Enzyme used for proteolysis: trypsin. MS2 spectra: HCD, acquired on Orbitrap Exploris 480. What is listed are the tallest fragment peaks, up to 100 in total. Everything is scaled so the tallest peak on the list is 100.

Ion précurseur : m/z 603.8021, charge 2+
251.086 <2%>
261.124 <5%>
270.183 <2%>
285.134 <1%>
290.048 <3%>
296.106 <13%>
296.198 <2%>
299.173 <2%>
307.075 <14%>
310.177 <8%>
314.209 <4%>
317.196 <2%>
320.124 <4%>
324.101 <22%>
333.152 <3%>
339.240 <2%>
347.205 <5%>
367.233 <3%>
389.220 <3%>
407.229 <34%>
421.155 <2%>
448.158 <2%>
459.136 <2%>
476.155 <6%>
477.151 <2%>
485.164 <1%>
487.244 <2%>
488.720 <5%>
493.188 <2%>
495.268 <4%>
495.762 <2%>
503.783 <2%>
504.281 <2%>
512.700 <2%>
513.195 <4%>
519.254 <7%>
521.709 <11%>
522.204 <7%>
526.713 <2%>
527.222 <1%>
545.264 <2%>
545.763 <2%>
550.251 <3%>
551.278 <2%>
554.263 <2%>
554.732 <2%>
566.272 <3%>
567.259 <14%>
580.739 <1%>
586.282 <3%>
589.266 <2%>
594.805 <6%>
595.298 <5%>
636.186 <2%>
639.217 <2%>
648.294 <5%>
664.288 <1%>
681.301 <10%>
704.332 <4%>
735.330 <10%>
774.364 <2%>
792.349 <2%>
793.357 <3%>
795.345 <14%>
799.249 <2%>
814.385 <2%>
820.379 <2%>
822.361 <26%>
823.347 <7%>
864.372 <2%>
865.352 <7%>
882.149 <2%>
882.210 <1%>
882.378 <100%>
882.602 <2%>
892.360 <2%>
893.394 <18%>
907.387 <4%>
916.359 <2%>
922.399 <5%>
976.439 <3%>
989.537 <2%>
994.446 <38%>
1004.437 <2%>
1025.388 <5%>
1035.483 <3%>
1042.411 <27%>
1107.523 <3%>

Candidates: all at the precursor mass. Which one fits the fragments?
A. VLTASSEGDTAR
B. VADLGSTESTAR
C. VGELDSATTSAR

Selected: A, VLTASSEGDTAR. How many b and y ions match? 10 for A, 3 for B and 2 for C.

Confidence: 99%
Fragment matches:
| m/z | ion |
|---|---|
| 994.45 | y_10 |
| 822.36 | y_8 |
| 893.39 | y_9 |
| 735.33 | y_7 |
| 519.25 | y_5 |
| 594.81 | parent-H2O++ |
| 488.72 | y_10-H2O++ |
| 347.21 | y_3 |
| 648.29 | y_6 |
| 595.30 | parent-NH3++ |
| 314.21 | b_3 |
| 367.23 | b_4-H2O |
| 1107.52 | y_11 |
| 976.44 | y_10-H2O |
| 296.20 | b_3-H2O |
| 545.76 | y_11-NH3++ |
| 545.26 | y_11-H2O++ |
| 554.26 | y_11++ |
Likely co-fragmented peptide: YC[Carbamidomethyl]SNNC[Carbamidomethyl]PYK (2+, m/z 603.24): y_2 310.18, b_2 324.10, y_3 407.23, y_4 567.26, b_5 639.22, y_5 681.30, y_6 795.35, b_6 799.25, y_7 882.38, y_8 1042.41